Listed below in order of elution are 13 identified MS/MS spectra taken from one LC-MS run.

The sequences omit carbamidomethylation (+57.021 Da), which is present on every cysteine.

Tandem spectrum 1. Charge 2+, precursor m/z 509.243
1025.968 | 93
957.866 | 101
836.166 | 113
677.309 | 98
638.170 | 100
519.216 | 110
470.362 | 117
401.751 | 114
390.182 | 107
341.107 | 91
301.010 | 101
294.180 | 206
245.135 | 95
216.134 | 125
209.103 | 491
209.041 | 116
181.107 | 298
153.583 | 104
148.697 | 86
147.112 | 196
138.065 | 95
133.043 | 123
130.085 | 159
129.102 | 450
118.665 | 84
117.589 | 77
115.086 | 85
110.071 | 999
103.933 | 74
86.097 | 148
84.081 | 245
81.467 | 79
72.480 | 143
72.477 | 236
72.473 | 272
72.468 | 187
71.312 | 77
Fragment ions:
147.112: y1 +K
209.103: b2 +HA
129.102: y1-H2O
130.085: y1-NH3
390.182: y3-CH4SO
181.107: a2
84.081: K-NH3 immonium
86.097: L/I immonium
110.071: H immonium
133.043: C(cam) immonium
Rank 1: HAILEM[Oxidation]CK 0.90
Theoretical neutral mass: 1016.4783 Da
Precursor neutral mass: 1016.471 Da

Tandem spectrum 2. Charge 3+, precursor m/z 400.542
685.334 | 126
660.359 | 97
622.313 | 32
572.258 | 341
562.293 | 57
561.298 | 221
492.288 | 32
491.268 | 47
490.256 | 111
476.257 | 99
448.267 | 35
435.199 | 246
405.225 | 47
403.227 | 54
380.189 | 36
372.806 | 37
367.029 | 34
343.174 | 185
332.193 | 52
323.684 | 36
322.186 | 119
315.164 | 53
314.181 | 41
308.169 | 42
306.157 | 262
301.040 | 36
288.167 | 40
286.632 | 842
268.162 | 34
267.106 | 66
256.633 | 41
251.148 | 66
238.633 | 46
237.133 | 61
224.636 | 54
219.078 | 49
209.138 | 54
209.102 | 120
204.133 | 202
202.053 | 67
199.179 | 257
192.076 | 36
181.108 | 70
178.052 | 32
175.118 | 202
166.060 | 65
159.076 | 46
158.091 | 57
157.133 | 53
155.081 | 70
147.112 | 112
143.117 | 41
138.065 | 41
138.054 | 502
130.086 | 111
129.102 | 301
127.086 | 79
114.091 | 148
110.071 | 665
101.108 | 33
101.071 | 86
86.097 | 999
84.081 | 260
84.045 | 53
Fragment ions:
147.112: y1 +K
204.133: y2 +G
332.193: y3 +Q
403.227: y4 +A
490.256: y5 +S
561.298: y6 +A
660.359: y7 +V
491.268: y10++ +LAH
219.078: b2 +AM[Oxidation]
129.102: y1-H2O
130.086: y1-NH3
314.181: y3-H2O
315.164: y3-NH3
155.081: b2-CH4SO
268.162: b3-CH4SO
476.257: b5-CH4SO
308.169: AHV internal
322.186: LAH internal
84.045: Q-NH3 immonium
84.081: K-NH3 immonium
86.097: L/I immonium
101.071: Q immonium
101.108: K immonium
110.071: H immonium
Rank 1: AM[Oxidation]LAHVASAQGK 0.99
Theoretical neutral mass: 1198.6128 Da
Precursor neutral mass: 1198.604 Da

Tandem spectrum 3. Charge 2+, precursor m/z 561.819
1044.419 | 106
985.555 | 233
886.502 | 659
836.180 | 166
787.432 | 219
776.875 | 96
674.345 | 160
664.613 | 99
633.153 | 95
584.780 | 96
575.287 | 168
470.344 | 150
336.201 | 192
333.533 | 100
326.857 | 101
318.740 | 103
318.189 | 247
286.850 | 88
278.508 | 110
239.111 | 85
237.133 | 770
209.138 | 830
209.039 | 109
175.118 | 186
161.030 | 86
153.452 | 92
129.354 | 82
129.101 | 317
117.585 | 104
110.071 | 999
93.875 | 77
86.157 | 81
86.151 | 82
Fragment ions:
175.118: y1 +R
575.287: y7
674.345: y8 +V
787.432: y9 +I
886.502: y10 +V
237.133: b2 +HV
336.201: b3 +V
318.189: b3-H2O
209.138: a2
110.071: H immonium
Rank 1: HVVIVGSGGAAR 0.90
Theoretical neutral mass: 1121.6305 Da
Precursor neutral mass: 1121.623 Da

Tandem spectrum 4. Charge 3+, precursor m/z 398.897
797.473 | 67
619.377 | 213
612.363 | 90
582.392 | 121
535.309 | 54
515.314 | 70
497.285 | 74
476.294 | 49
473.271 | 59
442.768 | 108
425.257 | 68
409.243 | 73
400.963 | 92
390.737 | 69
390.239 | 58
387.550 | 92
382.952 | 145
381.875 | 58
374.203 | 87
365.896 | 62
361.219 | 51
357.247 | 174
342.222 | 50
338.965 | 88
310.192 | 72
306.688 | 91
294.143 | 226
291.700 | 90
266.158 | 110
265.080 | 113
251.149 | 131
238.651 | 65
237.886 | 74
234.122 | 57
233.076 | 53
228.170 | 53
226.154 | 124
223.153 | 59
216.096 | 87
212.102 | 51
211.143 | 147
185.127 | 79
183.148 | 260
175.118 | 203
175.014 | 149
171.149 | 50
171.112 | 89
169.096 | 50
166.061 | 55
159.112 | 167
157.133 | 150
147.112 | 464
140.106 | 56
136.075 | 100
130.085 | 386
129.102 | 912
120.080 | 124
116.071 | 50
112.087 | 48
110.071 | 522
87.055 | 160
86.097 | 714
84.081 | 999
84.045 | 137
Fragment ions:
147.112: y1 +K
357.247: y3 +PI
582.392: y5 +PK
291.700: y5++
342.222: y6++ +T
797.473: y7 +N
212.102: b2 +NP
129.102: y1-H2O
130.085: y1-NH3
390.239: y7-H2O++
390.737: y7-NH3++
87.055: a1
84.081: K-NH3 immonium
86.097: L/I immonium
Rank 1: NPSVNTPKPIK 0.99
Theoretical neutral mass: 1193.6768 Da
Precursor neutral mass: 1193.669 Da

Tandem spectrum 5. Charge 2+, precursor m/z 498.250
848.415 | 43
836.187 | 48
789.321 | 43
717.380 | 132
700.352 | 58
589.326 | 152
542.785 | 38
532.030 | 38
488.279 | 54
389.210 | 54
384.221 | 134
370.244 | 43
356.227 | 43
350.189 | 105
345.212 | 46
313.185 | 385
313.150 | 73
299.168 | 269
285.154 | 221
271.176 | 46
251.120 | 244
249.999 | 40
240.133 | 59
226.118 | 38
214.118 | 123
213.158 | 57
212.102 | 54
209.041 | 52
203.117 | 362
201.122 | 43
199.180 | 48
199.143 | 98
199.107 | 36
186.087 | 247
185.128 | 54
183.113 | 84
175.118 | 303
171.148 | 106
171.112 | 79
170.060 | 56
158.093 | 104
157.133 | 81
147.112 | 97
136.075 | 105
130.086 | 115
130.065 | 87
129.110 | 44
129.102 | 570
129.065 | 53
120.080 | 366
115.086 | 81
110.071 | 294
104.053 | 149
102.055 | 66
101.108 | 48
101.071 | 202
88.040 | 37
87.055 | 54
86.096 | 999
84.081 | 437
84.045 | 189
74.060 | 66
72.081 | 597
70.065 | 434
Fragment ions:
175.118: y1 +R
389.210: y3 +VD
488.279: y4 +V
589.326: y5 +T
717.380: y6 +Q
848.415: y7 +M
158.093: y1-NH3
700.352: y6-NH3
350.189: y6-H2O++
251.120: a2
72.081: V immonium
74.060: T immonium
84.045: Q-NH3 immonium
88.040: D immonium
101.071: Q immonium
104.053: M immonium
120.080: F immonium
Rank 1: FMQTVVDR 0.99
Theoretical neutral mass: 994.4906 Da
Precursor neutral mass: 994.485 Da

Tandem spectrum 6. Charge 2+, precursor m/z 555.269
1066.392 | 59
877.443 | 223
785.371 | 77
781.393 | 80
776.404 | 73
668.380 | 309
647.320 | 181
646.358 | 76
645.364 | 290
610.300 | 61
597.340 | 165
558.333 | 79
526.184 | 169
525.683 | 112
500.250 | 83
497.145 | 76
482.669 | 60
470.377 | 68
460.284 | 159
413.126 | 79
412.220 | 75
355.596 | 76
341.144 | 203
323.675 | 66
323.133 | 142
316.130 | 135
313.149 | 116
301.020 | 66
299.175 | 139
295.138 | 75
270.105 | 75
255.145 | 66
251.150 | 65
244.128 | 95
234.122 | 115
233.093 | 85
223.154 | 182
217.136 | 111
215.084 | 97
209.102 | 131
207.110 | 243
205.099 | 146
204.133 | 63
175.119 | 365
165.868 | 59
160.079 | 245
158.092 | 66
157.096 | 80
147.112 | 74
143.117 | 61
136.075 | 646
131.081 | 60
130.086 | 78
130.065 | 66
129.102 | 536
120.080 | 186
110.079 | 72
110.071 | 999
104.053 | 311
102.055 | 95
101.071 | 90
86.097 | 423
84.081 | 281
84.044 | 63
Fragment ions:
175.119: y1 +R
558.333: y5
645.364: y6 +S
776.404: y7 +M
877.443: y8 +T
233.093: b2 +MT
158.092: y1-NH3
215.084: b2-H2O
316.130: b3-H2O
205.099: a2
84.044: Q-NH3 immonium
86.097: L/I immonium
101.071: Q immonium
104.053: M immonium
Rank 1: MTTMSAAQLR 0.90
Theoretical neutral mass: 1108.5369 Da
Precursor neutral mass: 1108.523 Da

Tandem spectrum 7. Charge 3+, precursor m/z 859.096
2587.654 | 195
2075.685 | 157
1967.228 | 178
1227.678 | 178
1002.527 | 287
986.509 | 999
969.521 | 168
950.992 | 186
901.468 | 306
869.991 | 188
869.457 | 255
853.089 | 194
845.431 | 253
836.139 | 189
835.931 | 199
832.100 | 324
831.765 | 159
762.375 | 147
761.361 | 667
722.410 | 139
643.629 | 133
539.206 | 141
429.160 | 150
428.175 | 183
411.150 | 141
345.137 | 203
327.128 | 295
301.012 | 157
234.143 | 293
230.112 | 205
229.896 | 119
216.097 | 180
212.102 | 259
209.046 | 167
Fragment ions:
234.143: y2 +SK
761.361: y7
986.509: y9 +PK
1227.678: y11 +LK
901.468: y16++
950.992: y17++ +V
216.097: b2 +QS
345.137: b3 +E
835.931: y15-H2O++
327.128: b3-H2O
428.175: b4-H2O
429.160: b4-NH3
853.089: p-H2O+++
212.102: TQ-H2O internal
230.112: TQ internal
Rank 1: QSETQTVLQM[Oxidation]ADLKPKPATEESK 0.90
Theoretical neutral mass: 2574.2847 Da
Precursor neutral mass: 2574.266 Da

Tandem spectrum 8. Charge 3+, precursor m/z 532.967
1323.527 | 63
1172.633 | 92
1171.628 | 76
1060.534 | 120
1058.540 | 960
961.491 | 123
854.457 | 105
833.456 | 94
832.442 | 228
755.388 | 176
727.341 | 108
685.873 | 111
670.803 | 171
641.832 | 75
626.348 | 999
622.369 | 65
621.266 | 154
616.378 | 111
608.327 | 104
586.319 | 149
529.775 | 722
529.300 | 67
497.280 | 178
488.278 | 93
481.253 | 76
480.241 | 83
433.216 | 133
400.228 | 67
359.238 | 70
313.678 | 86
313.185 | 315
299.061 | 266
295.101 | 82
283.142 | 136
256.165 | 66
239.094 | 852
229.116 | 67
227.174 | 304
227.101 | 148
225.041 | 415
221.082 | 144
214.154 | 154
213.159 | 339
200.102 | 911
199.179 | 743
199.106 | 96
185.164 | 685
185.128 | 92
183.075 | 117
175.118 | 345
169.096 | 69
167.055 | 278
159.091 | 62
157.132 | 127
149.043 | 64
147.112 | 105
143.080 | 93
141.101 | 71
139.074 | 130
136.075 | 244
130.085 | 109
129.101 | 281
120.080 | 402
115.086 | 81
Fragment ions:
175.118: y1 +R
359.238: y3 +AL
488.278: y4 +E
616.378: y5 +K
832.442: y7 +SE
961.491: y8 +E
481.253: y8++
1058.540: y9 +P
529.775: y9++
1171.628: y10 +L
586.319: y10++
685.873: y12++ +AQ
227.174: b2 +IL
641.832: y11-NH3++
199.179: a2
313.185: LAQ internal
1172.633: y10 13C
Rank 1: ILAQLPESEKEALR 0.99
Theoretical neutral mass: 1595.8883 Da
Precursor neutral mass: 1595.879 Da

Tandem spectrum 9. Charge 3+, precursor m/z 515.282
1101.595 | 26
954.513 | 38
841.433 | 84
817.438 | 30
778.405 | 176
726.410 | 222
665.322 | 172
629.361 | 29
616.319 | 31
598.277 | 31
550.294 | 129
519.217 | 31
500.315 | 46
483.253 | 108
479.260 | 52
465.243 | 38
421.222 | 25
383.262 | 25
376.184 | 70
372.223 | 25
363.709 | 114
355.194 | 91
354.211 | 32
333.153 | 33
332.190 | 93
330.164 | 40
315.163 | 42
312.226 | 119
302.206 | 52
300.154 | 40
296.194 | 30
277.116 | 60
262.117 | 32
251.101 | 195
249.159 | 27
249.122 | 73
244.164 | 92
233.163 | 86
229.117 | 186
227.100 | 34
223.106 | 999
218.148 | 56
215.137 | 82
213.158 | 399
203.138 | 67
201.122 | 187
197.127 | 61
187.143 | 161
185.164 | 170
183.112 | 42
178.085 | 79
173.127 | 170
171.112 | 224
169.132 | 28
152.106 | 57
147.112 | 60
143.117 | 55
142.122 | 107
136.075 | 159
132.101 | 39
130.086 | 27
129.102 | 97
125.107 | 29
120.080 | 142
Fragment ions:
147.112: y1 +K
244.164: y2 +P
372.223: y3 +Q
500.315: y4 +K
629.361: y5 +E
726.410: y6 +P
363.709: y6++
841.433: y7 +D
421.222: y7++
954.513: y8 +I
1101.595: y9 +F
215.137: b2 +LT
129.102: y1-H2O
130.086: y1-NH3
354.211: y3-H2O
355.194: y3-NH3
197.127: b2-H2O
296.194: b3-H2O
187.143: a2
330.164: TVE internal
376.184: VEF internal
483.253: PEKQ internal
120.080: F immonium
Rank 1: LTVEFIDPEKQPK 0.99
Theoretical neutral mass: 1542.8294 Da
Precursor neutral mass: 1542.824 Da
Likely co-fragmented peptide: SYLDAFNAK/2 at m/z 514.75, with y2 218.148, b2 251.101, y3 332.190, y4 479.260, y5 550.294, y6 665.322, y7 778.405

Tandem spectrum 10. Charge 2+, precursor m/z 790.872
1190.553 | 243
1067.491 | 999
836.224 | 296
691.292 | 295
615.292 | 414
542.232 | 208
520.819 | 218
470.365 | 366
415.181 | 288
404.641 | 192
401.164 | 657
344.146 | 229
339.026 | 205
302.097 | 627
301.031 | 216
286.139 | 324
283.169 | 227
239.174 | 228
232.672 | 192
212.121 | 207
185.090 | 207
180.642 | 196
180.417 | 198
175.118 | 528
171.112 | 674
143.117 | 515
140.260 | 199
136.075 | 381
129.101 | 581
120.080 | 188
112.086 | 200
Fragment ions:
1067.491: y11
171.112: b2 +VA
286.139: b3 +D
401.164: b4 +D
129.101: y1-H2O
143.117: a2
302.097: ADD internal
344.146: DDI internal
415.181: ADDI internal
136.075: Y immonium
Rank 1: VADDIPYGGGAGMVMK 0.90
Theoretical neutral mass: 1579.7375 Da
Precursor neutral mass: 1579.729 Da

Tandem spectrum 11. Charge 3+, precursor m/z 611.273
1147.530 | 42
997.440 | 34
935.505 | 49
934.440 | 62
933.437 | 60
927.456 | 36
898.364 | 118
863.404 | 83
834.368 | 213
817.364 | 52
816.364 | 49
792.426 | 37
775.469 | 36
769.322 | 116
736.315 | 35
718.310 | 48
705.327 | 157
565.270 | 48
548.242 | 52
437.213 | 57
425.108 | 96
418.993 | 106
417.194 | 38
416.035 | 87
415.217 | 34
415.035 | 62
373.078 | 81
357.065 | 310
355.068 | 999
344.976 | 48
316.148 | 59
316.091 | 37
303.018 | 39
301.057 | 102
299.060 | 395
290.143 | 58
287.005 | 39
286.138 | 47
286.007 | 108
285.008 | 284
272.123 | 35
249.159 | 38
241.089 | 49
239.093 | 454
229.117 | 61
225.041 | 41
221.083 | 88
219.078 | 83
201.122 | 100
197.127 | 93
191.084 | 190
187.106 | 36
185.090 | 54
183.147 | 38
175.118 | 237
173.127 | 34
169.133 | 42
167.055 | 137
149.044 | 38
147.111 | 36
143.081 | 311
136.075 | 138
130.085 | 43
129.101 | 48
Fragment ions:
175.118: y1 +R
290.143: y2 +D
437.213: y3 +F
565.270: y4 +Q
769.322: y6 +GM[Oxidation]
898.364: y7 +E
997.440: y8 +V
219.078: b2 +SM
736.315: b7
934.440: b9 +VV
548.242: y4-NH3
705.327: y6-CH4SO
834.368: y7-CH4SO
933.437: y8-CH4SO
1147.530: y10-CH4SO
718.310: b7-H2O
817.364: b8-H2O
191.084: a2
Rank 1: SMTTSLDVVEGM[Oxidation]QFDR 0.99
Theoretical neutral mass: 1830.8128 Da
Precursor neutral mass: 1830.797 Da

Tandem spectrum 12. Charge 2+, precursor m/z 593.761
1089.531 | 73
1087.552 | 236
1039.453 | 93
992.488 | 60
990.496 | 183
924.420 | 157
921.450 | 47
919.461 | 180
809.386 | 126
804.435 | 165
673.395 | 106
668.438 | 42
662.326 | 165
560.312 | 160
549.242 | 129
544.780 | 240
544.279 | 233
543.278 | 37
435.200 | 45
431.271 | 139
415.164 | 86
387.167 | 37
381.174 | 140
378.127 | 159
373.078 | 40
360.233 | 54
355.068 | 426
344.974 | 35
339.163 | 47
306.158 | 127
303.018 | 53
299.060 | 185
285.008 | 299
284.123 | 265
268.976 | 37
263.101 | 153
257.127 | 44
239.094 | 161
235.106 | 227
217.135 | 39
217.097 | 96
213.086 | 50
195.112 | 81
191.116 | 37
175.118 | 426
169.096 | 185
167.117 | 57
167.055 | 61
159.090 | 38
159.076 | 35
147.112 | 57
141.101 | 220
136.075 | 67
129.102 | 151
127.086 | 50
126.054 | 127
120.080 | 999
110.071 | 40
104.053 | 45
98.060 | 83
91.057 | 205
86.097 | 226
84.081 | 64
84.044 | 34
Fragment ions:
175.118: y1 +R
306.158: y2 +M
435.200: y3 +E
549.242: y4 +N
662.326: y5 +L
809.386: y6 +F
924.420: y7 +D
1039.453: y8 +D
263.101: b2 +FD
378.127: b3 +D
235.106: a2
84.044: E-H2O immonium
86.097: L/I immonium
104.053: M immonium
120.080: F immonium
Rank 1: FDDFLNEMR 0.99
Theoretical neutral mass: 1185.5125 Da
Precursor neutral mass: 1185.507 Da

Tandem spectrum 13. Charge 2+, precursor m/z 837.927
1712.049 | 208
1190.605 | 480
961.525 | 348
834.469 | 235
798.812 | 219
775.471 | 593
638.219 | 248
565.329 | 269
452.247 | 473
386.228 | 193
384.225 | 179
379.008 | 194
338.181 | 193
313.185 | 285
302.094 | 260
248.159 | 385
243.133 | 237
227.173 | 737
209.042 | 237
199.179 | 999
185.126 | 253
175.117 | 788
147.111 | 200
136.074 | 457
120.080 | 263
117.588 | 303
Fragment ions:
147.111: y1 +K
248.159: y2 +T
452.247: y4 +GF
565.329: y5 +I
775.471: y7 +PL
961.525: y9 +GE
1190.605: y12 +GGD
227.173: b2 +LL
199.179: a2
243.133: LE internal
302.094: DGE internal
120.080: F immonium
Rank 1: LLEEGGDGEPLIGFTK 0.99
Theoretical neutral mass: 1673.8512 Da
Precursor neutral mass: 1673.839 Da

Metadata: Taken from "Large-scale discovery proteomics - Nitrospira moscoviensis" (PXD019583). Organism(s): Nitrospira moscoviensis. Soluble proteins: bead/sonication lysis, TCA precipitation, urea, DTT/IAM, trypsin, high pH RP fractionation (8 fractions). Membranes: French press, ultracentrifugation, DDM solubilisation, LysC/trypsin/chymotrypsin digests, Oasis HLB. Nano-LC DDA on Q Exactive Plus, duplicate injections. The sample: run type: fraction series; strain: M-1; genome: NZ_CP011801.1; material: cells; medium: NOB mineral salts medium with nitrite; setting: membrane bioreactor, steady state; extract: soluble protein fraction, high pH reversed-phase fractionated; fraction: high pH fraction 4. enzyme=trypsin.